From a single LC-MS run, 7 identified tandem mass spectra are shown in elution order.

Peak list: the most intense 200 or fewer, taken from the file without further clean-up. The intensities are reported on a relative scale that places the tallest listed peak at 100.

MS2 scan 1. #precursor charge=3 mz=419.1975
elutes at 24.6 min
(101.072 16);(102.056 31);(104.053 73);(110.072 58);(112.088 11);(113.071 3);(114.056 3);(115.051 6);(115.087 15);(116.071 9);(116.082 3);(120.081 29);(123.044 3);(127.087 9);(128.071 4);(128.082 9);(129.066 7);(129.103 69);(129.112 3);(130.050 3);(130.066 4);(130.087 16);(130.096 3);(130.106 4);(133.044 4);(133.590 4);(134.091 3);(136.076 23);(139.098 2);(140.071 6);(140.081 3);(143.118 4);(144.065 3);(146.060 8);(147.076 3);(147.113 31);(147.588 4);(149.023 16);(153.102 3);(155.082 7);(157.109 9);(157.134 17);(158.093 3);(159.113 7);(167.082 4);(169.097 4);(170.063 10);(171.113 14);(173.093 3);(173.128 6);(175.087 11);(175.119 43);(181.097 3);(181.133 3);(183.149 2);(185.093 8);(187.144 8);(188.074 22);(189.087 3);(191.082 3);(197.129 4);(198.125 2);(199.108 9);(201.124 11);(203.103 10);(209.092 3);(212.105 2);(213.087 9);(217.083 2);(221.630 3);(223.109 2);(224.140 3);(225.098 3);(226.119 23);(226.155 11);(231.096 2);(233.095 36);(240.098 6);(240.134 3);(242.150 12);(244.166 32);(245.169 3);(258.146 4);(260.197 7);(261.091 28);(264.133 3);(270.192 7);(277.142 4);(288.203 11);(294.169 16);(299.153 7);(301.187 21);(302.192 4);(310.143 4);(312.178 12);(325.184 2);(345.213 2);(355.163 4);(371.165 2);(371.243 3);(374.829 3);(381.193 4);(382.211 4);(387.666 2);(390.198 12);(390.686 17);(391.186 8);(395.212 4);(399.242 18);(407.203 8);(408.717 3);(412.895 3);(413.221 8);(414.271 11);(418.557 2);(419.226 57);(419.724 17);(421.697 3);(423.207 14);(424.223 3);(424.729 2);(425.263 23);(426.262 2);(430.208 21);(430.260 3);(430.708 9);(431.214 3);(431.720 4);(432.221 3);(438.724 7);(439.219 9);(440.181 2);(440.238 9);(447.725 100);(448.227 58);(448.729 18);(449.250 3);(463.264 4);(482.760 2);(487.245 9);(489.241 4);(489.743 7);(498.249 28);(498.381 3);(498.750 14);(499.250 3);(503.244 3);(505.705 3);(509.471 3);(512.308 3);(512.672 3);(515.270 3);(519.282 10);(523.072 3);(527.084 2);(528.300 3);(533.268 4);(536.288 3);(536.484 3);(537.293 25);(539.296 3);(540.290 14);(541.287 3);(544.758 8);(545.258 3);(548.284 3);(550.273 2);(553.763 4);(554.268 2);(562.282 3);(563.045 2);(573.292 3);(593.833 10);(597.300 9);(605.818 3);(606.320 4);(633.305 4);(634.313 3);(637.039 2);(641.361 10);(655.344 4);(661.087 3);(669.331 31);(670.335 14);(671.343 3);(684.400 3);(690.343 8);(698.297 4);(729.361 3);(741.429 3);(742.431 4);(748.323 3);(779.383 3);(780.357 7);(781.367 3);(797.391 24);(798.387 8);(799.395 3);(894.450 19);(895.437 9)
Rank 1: METPQEDHLR (prob. 0.99)
Error: +3.5 ppm
Matched intensity: 39%
From protein: CD83 antigen (CD83, Q01151)
Observed mass: 1254.571 Da
Assigned peaks:
imm Q 101.07
imm E 102.06
imm M 104.05
imm H 110.07
imm R-NH3 112.09
imm R 129.11
y1-H2O 157.11
y1-NH3 158.09
y1 175.12
a2 233.10
b2 261.09
y2-H2O 270.19
y2 288.20
internal-PQE 355.16
y6-H2O^2+ 390.20
y6-NH3^2+ 390.69
y6-NH3^2+ 13C 391.19
y3 425.26
y7-H2O^2+ 438.72
y7^2+ 447.73
y7^2+ 13C 448.23
y7^2+ 13C2 448.73
y8-H2O^2+ 489.24
y8^2+ 498.25
y8^2+ 13C 498.75
y8^2+ 13C2 499.25
y4 540.29
y9-H2O^2+ 553.76
y9-H2O^2+ 13C 554.27
y5 669.33
y5 13C 670.34
y5 13C2 671.34
y6-H2O 779.38
y6-NH3 780.36
y6-NH3 13C 781.37
y6 797.39
y7 894.45

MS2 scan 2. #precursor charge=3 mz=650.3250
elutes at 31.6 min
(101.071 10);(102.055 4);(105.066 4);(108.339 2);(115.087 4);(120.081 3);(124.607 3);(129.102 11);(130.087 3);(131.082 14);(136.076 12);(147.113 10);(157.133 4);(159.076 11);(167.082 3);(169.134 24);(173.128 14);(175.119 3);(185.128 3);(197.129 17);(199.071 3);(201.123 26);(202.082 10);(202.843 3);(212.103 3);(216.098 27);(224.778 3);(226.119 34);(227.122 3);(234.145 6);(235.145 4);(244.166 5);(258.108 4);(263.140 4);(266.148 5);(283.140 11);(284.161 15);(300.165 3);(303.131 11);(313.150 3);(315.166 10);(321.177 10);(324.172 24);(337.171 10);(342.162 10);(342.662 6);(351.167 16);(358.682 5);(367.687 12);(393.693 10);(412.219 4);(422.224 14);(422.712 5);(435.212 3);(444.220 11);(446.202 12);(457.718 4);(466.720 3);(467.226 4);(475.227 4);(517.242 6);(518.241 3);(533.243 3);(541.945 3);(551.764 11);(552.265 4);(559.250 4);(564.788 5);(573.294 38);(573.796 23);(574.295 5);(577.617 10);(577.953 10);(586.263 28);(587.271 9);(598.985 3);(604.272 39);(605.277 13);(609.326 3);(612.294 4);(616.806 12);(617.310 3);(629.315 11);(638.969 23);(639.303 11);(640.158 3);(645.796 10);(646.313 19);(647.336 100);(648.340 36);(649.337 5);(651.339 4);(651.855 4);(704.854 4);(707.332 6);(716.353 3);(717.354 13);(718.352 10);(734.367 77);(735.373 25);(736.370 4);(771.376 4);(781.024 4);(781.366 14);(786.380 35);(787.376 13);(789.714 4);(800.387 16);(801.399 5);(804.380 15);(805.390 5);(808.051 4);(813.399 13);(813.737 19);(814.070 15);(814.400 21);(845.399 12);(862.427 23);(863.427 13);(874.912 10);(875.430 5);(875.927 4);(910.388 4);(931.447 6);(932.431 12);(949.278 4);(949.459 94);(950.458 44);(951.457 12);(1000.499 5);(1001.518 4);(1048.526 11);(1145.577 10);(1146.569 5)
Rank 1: LSPQGYASPVSQSPQTSSK (prob. 0.99)
Error: -0.3 ppm
Matched intensity: 70%
From protein: Transcription factor GATA-4 (GATA4, P43694)
Observed mass: 1947.953 Da
Assigned peaks:
imm Q 101.07
y1-H2O 129.10
y1-NH3 130.09
internal-AS-CO 131.08
imm Y 136.08
y1 147.11
internal-AS 159.08
internal-PV-CO 169.13
a2 173.13
internal-PV 197.13
b2 201.12
internal-SQ 216.10
internal-PQ 226.12
internal-PQ 13C 227.12
y2 234.15
internal-SPV-H2O 266.15
internal-PQG 283.14
internal-SPV 284.16
internal-SQS 303.13
internal-SPQ 313.15
y6-H2O^2+ 315.17
y3 321.18
y6^2+ 324.17
y7-H2O^2+ 358.68
y7^2+ 367.69
internal-PVSQ 412.22
y4 422.22
y8-H2O^2+ 422.71
internal-PQGY 446.20
y9-NH3^2+ 466.72
y9^2+ 475.23
internal-PQGYA 517.24
internal-PQGYA 13C 518.24
y11^2+ 573.29
y11^2+ 13C 573.80
y11^2+ 13C2 574.30
internal-PQGYAS 604.27
internal-PQGYAS 13C 605.28
y12^2+ 616.81
y12^2+ 13C 617.31
b6 646.31
y6 647.34
y6 13C 648.34
y6 13C2 649.34
y7-H2O 716.35
b7 717.35
b7 13C 718.35
y7 734.37
y7 13C 735.37
y7 13C2 736.37
b8-H2O 786.38
b8-H2O 13C 787.38
b8 804.38
b8 13C 805.39
y8-NH3 845.40
y8 862.43
y8 13C 863.43
y9-H2O 931.45
y9-NH3 932.43
y9 949.46
y9 13C 950.46
y9 13C2 951.46
b10 1000.50
y10 1048.53
y11 1145.58

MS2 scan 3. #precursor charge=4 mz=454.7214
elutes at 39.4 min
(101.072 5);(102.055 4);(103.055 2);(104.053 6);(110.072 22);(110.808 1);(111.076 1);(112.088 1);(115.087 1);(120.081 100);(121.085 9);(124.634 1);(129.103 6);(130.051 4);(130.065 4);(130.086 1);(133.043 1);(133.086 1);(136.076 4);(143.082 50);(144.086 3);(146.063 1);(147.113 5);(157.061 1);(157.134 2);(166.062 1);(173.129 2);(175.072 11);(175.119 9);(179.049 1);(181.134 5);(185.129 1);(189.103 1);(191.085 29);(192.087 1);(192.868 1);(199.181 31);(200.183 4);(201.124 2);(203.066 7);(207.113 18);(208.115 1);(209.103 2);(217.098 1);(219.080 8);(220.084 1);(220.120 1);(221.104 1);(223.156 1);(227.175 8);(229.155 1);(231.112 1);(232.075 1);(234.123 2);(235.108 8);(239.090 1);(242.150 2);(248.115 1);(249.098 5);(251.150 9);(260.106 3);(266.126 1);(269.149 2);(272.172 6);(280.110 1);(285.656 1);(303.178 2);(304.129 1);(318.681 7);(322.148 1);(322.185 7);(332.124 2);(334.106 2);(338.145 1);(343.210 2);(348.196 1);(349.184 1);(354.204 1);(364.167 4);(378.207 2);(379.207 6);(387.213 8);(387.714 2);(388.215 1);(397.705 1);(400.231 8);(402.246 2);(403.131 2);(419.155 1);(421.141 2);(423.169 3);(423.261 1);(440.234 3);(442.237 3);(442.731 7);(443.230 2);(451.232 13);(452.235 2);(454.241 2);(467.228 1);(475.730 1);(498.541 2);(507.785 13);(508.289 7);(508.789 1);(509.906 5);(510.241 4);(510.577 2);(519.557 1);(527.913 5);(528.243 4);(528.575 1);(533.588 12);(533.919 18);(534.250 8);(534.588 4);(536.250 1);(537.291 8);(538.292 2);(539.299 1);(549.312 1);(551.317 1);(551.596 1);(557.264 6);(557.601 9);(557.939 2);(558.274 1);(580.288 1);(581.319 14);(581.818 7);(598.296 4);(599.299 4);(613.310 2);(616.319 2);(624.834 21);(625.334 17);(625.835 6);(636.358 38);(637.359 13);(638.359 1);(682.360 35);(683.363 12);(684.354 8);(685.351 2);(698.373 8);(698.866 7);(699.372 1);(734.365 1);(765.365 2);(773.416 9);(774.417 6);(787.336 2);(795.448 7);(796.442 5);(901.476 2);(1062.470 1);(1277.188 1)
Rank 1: SMDSFSFLQHPVHQR (prob. 0.98)
Error: +2.3 ppm
Matched intensity: 50%
From protein: Unconventional myosin-IXa (MYO9A, B2RTY4)
Observed mass: 1814.856 Da
Assigned peaks:
imm Q 101.07
imm M 104.05
imm H 110.07
imm H 13C 111.08
imm R-NH3 112.09
imm F 120.08
imm F 13C 121.09
internal-DS-CO 175.07
y1 175.12
a2 191.09
a2 13C 192.09
internal-DS 203.07
internal-SF-CO 207.11
internal-SF-CO 13C 208.12
internal-SF-H2O 217.10
b2 219.08
b2 13C 220.08
internal-SF 235.11
internal-LQ 242.15
internal-QH 266.13
y2 303.18
y5^2+ 318.68
b3 334.11
internal-LQH 379.21
y6^2+ 387.21
y6^2+ 13C 387.71
y6^2+ 13C2 388.22
b4-H2O 403.13
b4 421.14
y3 440.23
y7-NH3^2+ 442.73
y7-NH3^2+ 13C 443.23
y8^2+ 507.79
y8^2+ 13C 508.29
y8^2+ 13C2 508.79
y9^2+ 581.32
y9^2+ 13C 581.82
y10-NH3^2+ 616.32
y10^2+ 624.83
y10^2+ 13C 625.33
y10^2+ 13C2 625.84
y5 636.36
y5 13C 637.36
y5 13C2 638.36
y11^2+ 698.37
y6 773.42
y6 13C 774.42
y7 901.48

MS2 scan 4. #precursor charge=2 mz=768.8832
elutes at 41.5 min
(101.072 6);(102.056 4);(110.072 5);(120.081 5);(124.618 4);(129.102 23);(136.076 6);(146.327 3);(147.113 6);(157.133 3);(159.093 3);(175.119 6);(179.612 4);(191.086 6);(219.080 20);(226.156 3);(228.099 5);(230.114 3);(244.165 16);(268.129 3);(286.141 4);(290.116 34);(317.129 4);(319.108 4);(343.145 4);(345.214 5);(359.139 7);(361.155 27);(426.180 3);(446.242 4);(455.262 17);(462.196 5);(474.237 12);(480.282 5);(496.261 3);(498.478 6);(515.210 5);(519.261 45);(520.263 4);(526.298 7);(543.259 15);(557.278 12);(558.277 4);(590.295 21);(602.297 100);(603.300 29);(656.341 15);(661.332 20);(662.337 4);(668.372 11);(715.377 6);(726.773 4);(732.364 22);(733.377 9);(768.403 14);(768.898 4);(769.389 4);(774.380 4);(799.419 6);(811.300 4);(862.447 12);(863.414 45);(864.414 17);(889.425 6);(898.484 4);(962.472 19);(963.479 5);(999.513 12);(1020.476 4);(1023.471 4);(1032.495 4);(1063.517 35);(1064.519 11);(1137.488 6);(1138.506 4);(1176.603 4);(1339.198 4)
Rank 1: SMAALTVMAAAPAGM(+15.99)K (prob. 0.99)
Error: +0.6 ppm
Matched intensity: 55%
From protein: DNA-binding protein RFX7 (RFX7, Q2KHR2)
Observed mass: 1535.752 Da
Assigned peaks:
y1-H2O 129.10
y1 147.11
a2 191.09
b2 219.08
b3 290.12
b4-H2O 343.15
b4 361.16
a5 446.24
y5-CH4SO 455.26
b5 474.24
y5 519.26
y5 13C 520.26
y6-CH4SO 526.30
b6-H2O 557.28
b6-H2O 13C 558.28
y6 590.30
b7-H2O 656.34
y7 661.33
y7 13C 662.34
y8-CH4SO 668.37
y8 732.36
y9 863.41
y9 13C 864.41
y10-CH4SO 898.48
y10 962.47
y10 13C 963.48
y11 1063.52
y11 13C 1064.52
y12 1176.60

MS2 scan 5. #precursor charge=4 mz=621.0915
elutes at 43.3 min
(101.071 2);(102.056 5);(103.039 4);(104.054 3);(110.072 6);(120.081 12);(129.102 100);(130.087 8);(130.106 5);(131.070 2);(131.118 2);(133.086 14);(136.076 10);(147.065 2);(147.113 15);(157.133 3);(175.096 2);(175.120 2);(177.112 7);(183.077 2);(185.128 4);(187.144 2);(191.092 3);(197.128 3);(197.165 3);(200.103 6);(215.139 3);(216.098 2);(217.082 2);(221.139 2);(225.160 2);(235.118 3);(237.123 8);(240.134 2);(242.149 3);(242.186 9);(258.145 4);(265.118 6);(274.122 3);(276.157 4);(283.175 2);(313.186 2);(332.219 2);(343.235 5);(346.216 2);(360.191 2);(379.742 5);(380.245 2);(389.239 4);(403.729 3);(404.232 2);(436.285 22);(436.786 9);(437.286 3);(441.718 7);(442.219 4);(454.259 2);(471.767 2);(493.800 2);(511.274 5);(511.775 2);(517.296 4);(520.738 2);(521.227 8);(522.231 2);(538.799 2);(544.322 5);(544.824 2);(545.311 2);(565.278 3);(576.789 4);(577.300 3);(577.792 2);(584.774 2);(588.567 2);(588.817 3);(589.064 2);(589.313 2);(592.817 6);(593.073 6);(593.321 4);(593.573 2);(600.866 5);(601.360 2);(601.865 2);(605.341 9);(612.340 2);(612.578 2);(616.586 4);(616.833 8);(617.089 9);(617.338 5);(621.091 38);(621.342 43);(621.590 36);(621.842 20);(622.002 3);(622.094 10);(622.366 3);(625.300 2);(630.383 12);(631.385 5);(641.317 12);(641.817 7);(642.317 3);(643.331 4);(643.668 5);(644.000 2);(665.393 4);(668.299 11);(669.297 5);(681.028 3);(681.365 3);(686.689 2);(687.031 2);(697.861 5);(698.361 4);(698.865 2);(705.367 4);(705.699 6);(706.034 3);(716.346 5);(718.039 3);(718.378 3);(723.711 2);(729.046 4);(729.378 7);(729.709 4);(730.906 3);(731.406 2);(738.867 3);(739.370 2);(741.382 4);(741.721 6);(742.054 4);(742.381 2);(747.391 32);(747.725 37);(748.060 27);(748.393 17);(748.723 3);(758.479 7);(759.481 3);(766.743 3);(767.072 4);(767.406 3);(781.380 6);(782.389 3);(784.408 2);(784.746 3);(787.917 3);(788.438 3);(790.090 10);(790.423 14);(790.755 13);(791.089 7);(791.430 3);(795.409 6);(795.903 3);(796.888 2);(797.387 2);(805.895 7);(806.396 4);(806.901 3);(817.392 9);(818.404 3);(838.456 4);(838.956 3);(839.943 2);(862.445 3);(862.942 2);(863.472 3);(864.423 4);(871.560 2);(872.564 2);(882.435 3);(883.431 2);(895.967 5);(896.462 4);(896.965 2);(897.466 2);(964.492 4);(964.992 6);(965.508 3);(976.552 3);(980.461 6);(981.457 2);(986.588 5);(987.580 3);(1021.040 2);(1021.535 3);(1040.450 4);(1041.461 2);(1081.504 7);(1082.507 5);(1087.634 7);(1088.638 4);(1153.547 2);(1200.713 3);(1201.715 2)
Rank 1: LKAQLHDTNMELTDLKLQLEK (prob. 0.99)
Error: +2.4 ppm
Matched intensity: 68%
From protein: Protein phosphatase 1 regulatory subunit 12A (PPP1R12A, O14974)
Observed mass: 2480.337 Da
Assigned peaks:
imm Q 101.07
imm E 102.06
imm M 104.05
imm H 110.07
y1-H2O 129.10
y1-NH3 130.09
y1-H2O 13C 130.11
y1 147.11
internal-LT-CO 187.14
internal-LT-H2O 197.13
internal-AQ 200.10
internal-LT 215.14
internal-TN 216.10
internal-DT 217.08
b2-NH3 225.16
internal-QL 242.15
b2 242.19
y2-H2O 258.15
y2 276.16
internal-AQL 313.19
b6^2+ 346.22
y6^2+ 379.74
y6^2+ 13C 380.25
y3 389.24
b7^2+ 403.73
b7^2+ 13C 404.23
y7^2+ 436.29
y7^2+ 13C 436.79
y7^2+ 13C2 437.29
y8^2+ 493.80
b9^2+ 511.27
b9^2+ 13C 511.78
y4 517.30
y9^2+ 544.32
y9^2+ 13C 544.82
b10^2+ 576.79
y20^4+ 592.82
y20^4+ 13C 593.07
y20^4+ 13C2 593.32
y20^4+ 13C3 593.57
y10^2+ 600.87
prec-H2O^4+ 616.59
prec-NH3^4+ 616.83
prec-NH3^4+ 13C 617.09
prec-NH3^4+ 13C2 617.34
prec^4+ 621.09
prec^4+ 13C 621.34
prec^4+ 13C2 621.59
prec^4+ 13C3 621.84
y5 630.38
y5 13C 631.39
b11^2+ 641.32
b11^2+ 13C 641.82
b11^2+ 13C2 642.32
y16^3+ 643.33
y16^3+ 13C 643.67
y16^3+ 13C2 644.00
y17^3+ 681.03
y17^3+ 13C 681.37
b12^2+ 697.86
b12^2+ 13C 698.36
b12^2+ 13C2 698.87
y18^3+ 723.71
y12^2+ 730.91
y12^2+ 13C 731.41
y19^3+ 747.39
y19^3+ 13C 747.73
y19^3+ 13C2 748.06
y19^3+ 13C3 748.39
y6 758.48
y6 13C 759.48
b7-H2O 788.44
y20^3+ 790.09
y20^3+ 13C 790.42
y20^3+ 13C2 790.76
y20^3+ 13C3 791.09
b14-H2O^2+ 796.89
b14-NH3^2+ 797.39
b14^2+ 805.90
b14^2+ 13C 806.40
b14^2+ 13C2 806.90
y14^2+ 838.46
y14^2+ 13C 838.96
b15^2+ 862.45
b15^2+ 13C 862.94
y7 871.56
y7 13C 872.56
y15^2+ 895.97
y15^2+ 13C 896.46
y15^2+ 13C2 896.97
y15^2+ 13C3 897.47
y16^2+ 964.49
y16^2+ 13C 964.99
y8 986.59
y17^2+ 1021.04
y17^2+ 13C 1021.54
y9 1087.63
y9 13C 1088.64
y10 1200.71
y10 13C 1201.72

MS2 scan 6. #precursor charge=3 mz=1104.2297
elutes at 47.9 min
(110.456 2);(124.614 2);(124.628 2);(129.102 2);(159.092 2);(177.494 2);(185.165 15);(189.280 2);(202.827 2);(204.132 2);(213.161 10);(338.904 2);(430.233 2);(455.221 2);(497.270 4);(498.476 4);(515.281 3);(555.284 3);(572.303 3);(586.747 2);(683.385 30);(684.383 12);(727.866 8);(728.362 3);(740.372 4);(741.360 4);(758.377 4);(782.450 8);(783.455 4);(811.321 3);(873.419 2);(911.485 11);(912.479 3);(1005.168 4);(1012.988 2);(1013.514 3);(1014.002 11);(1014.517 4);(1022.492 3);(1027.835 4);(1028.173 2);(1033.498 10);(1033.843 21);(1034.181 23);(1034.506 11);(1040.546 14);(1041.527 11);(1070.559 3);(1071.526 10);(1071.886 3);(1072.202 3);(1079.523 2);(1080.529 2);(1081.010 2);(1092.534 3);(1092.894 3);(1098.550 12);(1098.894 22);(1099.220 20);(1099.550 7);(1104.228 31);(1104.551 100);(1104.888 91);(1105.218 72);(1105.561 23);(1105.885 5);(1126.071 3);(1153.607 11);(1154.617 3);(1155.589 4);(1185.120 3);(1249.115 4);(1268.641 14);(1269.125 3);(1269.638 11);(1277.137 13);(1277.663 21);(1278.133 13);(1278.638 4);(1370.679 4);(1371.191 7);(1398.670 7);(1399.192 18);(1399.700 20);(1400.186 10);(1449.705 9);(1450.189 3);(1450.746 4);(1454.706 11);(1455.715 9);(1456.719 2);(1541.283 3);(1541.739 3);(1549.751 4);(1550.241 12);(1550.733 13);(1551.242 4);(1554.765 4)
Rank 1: VLSNTGWGQTQIKQDTVWDIEEVPRPEGK (prob. 0.99)
Error: +1.3 ppm
Matched intensity: 38%
From protein: Trinucleotide repeat-containing gene 6B protein (TNRC6B, Q9UPQ9)
Observed mass: 3309.667 Da
Assigned peaks:
y1-H2O 129.10
imm W 159.09
a2 185.17
y2 204.13
b2 213.16
y4 430.23
b5-H2O 497.27
b5 515.28
b6-NH3 555.28
b6 572.30
y6 683.39
y6 13C 684.38
y12^2+ 727.87
y12^2+ 13C 728.36
b7-H2O 740.37
b7-NH3 741.36
b7 758.38
y7 782.45
y7 13C 783.46
y8 911.49
y17^2+ 1013.51
y9 1040.55
b19^2+ 1079.52
prec-NH3^3+ 1098.55
prec-NH3^3+ 13C 1098.89
prec-NH3^3+ 13C2 1099.22
prec-NH3^3+ 13C3 1099.55
prec^3+ 1104.23
y10 1153.61
y10 13C 1154.62
y11 1268.64
y11 13C 1269.64
y22^2+ 1277.14
y24^2+ 1398.67
y12 1454.71
y12 13C 1455.72
y12 13C2 1456.72
y27^2+ 1549.75
y27^2+ 13C 1550.24
y27^2+ 13C2 1550.73
y27^2+ 13C3 1551.24

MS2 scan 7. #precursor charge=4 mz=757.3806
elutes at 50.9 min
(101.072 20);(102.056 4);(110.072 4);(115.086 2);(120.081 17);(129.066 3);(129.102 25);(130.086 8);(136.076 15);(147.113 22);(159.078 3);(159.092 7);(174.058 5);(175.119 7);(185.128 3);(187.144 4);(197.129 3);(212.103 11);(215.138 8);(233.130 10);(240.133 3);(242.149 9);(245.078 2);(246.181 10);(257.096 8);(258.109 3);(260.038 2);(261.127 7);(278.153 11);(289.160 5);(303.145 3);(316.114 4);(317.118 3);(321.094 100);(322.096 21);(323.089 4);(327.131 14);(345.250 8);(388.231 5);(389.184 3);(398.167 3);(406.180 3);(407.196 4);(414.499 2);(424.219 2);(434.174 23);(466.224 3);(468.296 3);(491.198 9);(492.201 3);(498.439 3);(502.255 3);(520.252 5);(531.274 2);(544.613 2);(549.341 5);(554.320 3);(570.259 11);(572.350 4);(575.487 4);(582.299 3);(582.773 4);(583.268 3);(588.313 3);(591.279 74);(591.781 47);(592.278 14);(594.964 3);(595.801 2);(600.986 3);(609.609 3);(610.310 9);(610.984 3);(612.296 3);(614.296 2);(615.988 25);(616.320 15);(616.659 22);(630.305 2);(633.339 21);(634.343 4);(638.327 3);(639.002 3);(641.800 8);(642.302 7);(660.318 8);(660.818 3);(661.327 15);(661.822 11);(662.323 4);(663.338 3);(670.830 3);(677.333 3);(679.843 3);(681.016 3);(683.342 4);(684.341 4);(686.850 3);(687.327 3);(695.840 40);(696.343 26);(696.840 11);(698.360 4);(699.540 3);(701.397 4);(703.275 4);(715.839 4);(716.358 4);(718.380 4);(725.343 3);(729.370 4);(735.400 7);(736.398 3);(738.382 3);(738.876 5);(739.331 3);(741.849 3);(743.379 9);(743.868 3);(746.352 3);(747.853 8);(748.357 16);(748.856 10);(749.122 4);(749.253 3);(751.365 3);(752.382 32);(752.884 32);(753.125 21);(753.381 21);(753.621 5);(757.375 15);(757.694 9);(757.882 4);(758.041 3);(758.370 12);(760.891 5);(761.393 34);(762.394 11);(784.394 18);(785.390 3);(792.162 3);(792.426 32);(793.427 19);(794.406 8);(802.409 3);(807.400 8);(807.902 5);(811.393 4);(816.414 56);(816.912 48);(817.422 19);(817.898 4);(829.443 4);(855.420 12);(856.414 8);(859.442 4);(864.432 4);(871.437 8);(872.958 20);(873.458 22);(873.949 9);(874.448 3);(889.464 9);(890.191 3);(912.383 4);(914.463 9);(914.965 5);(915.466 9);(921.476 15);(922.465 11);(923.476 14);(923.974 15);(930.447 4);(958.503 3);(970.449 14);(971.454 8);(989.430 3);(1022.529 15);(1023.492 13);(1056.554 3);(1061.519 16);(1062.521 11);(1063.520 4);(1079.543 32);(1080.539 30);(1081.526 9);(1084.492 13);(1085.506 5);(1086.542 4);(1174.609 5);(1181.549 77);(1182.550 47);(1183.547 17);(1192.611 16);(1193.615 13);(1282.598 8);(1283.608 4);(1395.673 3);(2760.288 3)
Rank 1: YREAIQKWDEALQLTPNDATLYEMK (prob. 0.99)
Error: +2.6 ppm
Matched intensity: 57%
From protein: Tetratricopeptide repeat protein 33 (TTC33, Q6PID6)
Observed mass: 3025.493 Da
Assigned peaks:
imm Q 101.07
imm E 102.06
y1-H2O 129.10
y1-NH3 130.09
imm Y 136.08
y1 147.11
imm W 159.09
internal-AI 185.13
internal-LT-CO 187.14
internal-LT-H2O 197.13
internal-PN 212.10
internal-LT 215.14
internal-IQ 242.15
internal-DE 245.08
y2-NH3 261.13
y2 278.15
b2-NH3 303.15
internal-DEA 316.11
internal-PND 327.13
y3-H2O 389.18
internal-PNDA 398.17
y3 407.20
b4 520.25
b13^3+ 544.61
y4 570.26
b14^3+ 582.30
y10^2+ 591.28
y10^2+ 13C 591.78
y10^2+ 13C2 592.28
b9^2+ 595.80
internal-PNDATL 612.30
b15^3+ 615.99
b15^3+ 13C 616.32
b15^3+ 13C2 616.66
b5 633.34
b5 13C 634.34
y11^2+ 641.80
y11^2+ 13C 642.30
b10^2+ 660.32
b10^2+ 13C 660.82
y5 683.34
y5 13C 684.34
b11-NH3^2+ 687.33
b11^2+ 695.84
b11^2+ 13C 696.34
b11^2+ 13C2 696.84
b6-H2O 743.38
b12-NH3^2+ 743.87
b12^2+ 752.38
b12^2+ 13C 752.88
prec-NH3^4+ 753.13
prec-NH3^4+ 13C 753.38
prec^4+ 757.38
b6 761.39
b6 13C 762.39
y6 784.39
y6 13C 785.39
b13-H2O^2+ 807.40
b13-H2O^2+ 13C 807.90
b13^2+ 816.41
b13^2+ 13C 816.91
y7 855.42
b14-NH3^2+ 864.43
b14^2+ 872.96
b14^2+ 13C 873.46
b15-H2O^2+ 914.46
b15-H2O^2+ 13C 914.97
b15-H2O^2+ 13C2 915.47
b15^2+ 923.48
b15^2+ 13C 923.97
y8 970.45
y8 13C 971.45
y9 1084.49
b18^2+ 1086.54
y10 1181.55
y10 13C 1182.55
y10 13C2 1183.55
y11 1282.60
y11 13C 1283.61
y12 1395.67

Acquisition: Sample from Homo sapiens. Proteins were cut into peptides with trypsin. Fragmentation was done with HCD.